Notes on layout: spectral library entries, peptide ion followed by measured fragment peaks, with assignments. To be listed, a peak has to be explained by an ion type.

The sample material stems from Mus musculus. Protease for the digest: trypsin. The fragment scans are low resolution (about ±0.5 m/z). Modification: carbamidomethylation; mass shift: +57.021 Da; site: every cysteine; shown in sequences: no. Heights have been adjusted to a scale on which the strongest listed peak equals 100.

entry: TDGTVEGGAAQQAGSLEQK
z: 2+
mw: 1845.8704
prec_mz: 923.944
Peak|mass|rel_int [%]|Annotation
1|217.2|70|b(2)
2|256.2|31|b(3)-H2O
3|274.2|41|b(3)
4|275.2|30|y(2)
5|357.2|100|b(4)-H2O
6|375.2|42|b(4)
7|404.3|26|y(3)
8|456.2|48|b(5)-H2O
9|517.4|50|y(4)
10|585.3|26|b(6)-H2O
11|604.5|24|y(5)
12|661.4|78|y(6)
13|662.4|32|y(6) isotope
14|714.4|27|y(7)-H2O
15|732.5|73|y(7)
16|760.4|29|a(9)
17|842.5|28|y(8)-H2O
18|860.5|40|y(8)
19|988.6|38|y(9)
20|1059.6|43|y(10)
21|1060.8|35|y(10) isotope
22|1187.7|26|y(12)
23|1244.7|87|y(13)
24|1245.7|45|y(13) isotope
25|1373.8|69|y(14)
26|1374.8|31|y(14) isotope
Posterior probability: 99%

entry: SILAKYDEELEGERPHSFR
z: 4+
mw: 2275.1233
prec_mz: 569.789
Peak|mass|rel_int [%]|Annotation
1|173.1|84|a(2)
2|175.2|17|y(1)
3|201.1|22|b(2)
4|322.2|9|y(2)
5|493.6|41|y(8)++
6|558.0|41|y(9)++
7|614.6|25|y(10)++
8|631.6|29|y(15)+++
9|637.4|28|b(11)-H2O++
10|643.4|13|y(5)
11|655.2|9|y(16)+++
12|692.8|18|y(17)+++
13|743.4|11|y(12)++
14|791.9|7|y(13)-H2O++
15|801.1|42|y(13)++
16|882.6|100|y(14)++
17|946.7|19|y(15)++
18|982.1|11|y(16)++
Posterior probability: 99%

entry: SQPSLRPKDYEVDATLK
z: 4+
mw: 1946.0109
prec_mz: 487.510
Peak|mass|rel_int [%]|Annotation
1|199.2|27|b(2)-NH3
2|216.2|60|b(2)
3|260.1|37|y(2)
4|400.1|34|b(4)
5|427.2|36|y(11)+++
6|432.5|38|y(4)
7|470.1|99|y(8)++
8|547.4|38|y(5)
9|646.7|40|y(6)
10|774.6|42|y(13)++
11|818.3|100|y(14)++
Posterior probability: 99%

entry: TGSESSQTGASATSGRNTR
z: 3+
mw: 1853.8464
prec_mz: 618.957
Peak|mass|rel_int [%]|Annotation
1|159.1|30|b(2)
2|175.1|23|y(1)
3|228.2|10|b(3)-H2O
4|246.2|17|b(3)
5|453.7|11|b(10)++
6|475.6|9|y(9)++
7|539.4|66|y(11)++
8|590.1|59|y(12)++
9|653.8|44|y(13)++
10|697.6|92|y(14)++
11|741.1|100|y(15)++
12|805.6|48|y(16)++
13|849.0|35|y(17)++
14|877.7|27|y(18)++
Posterior probability: 99%